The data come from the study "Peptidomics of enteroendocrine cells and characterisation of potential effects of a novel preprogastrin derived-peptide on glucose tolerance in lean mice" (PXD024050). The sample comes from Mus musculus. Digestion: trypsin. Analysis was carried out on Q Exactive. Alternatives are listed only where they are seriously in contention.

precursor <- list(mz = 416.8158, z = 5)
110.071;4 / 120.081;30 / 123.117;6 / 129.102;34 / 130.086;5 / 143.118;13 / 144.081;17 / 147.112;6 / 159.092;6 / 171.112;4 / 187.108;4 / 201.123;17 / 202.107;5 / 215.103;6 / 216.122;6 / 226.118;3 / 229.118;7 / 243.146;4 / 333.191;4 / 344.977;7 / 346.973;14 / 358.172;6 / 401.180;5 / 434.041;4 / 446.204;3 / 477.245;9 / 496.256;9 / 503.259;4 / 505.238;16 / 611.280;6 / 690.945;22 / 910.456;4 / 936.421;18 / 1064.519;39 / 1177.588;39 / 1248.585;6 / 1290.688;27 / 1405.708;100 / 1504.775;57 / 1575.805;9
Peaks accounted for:
1405.708,y11+
1504.775,y12+
1177.588,y9+
1064.519,y8+
129.102,y1-H2O+
120.081,immonium F
1290.688,y10+
936.421,y7+
201.123,int(DI-CO)
505.238,b4+
143.118,int(AV-CO)
496.256,y3+
1575.805,y13+
477.245,a4+
229.118,int(DI)
611.280,y4+
147.112,y1+
358.172,b3+
215.103,int(VD)
159.092,immonium W
130.086,y1-NH3+
910.456,y15-H2O++
333.191,y2+
187.108,int(VD-CO)
243.146,b2+
171.112,int(AV)
110.071,immonium H
226.118,b2-NH3+
Proposed sequence: NKDFAVDIIKSTHDYWK (confidence 0.99)
Modifications: none
Theoretical neutral mass: 2079.0425 Da
Precursor error: +0.0 ppm
Explained intensity: 83%
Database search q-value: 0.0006
Source protein: Inorganic pyrophosphatase (Ppa1, Q9D819)
Organism: Mus musculus
Measured neutral mass: 2079.043 Da